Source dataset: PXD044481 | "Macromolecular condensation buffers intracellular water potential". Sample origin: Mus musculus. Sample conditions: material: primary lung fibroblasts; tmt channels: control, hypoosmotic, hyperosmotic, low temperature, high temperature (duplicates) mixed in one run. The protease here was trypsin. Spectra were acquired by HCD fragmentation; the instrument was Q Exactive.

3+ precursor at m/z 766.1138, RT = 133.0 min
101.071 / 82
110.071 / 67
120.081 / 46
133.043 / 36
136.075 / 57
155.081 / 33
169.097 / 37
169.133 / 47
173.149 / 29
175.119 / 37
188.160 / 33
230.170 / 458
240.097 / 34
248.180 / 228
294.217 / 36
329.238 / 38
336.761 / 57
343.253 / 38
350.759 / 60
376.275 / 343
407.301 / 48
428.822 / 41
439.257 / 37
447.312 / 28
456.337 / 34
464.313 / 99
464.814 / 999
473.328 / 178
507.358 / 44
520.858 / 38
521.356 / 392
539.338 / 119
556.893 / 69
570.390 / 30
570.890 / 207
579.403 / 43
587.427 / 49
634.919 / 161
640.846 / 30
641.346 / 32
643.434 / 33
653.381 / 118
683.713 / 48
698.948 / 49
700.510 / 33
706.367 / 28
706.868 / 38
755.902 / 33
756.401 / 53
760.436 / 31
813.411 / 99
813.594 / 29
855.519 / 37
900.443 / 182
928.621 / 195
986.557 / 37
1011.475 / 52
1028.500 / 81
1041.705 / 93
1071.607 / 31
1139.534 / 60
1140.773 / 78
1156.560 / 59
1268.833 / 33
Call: [+229.1629]-K[+229.1629]LLDLVQQSC[+57.0215]NYK[+229.1629]
Reliability: confident, 99%
Competing matches: nothing close
Modified residues: a TMT 6/10/11-plex tag on the N-terminus, a TMT 6/10/11-plex tag on K1, carbamidomethylation on C10 and a TMT 6/10/11-plex tag on K13
Molecular formula: C94[13C]12H177N22[15N]3O28S
Calculated monoisotopic mass: 2295.3229 Da
Precursor mass error: -1.5 ppm
Matched intensity: 71%
Bonds covered: 12 of 12
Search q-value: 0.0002
Protein match: NHP2-like protein 1 (Snu13, Q9D0T1)
Fragment ions: 101.071 [immonium Q] | 133.043 [immonium C(cam)] | 136.075 [immonium Y] | 230.170 [intact tag] | 294.217 [b1++] | 350.759 [b2++] | 376.275 [y1] | 407.301 [b3++] | 464.814 [b4++] | 521.356 [b5++] | 539.338 [y2] | 570.890 [b6++] | 587.427 [b1] | 634.919 [b7++] | 653.381 [y3] | 698.948 [b8++] | 700.510 [b2] | 760.436 [precursor-NH3+++] | 813.411 [y4] | 813.594 [b3] | 900.443 [y5] | 928.621 [b4] | 1011.475 [y6-NH3] | 1028.500 [y6] | 1041.705 [b5] | 1139.534 [y7-NH3] | 1140.773 [b6] | 1156.560 [y7] | 1268.833 [b7]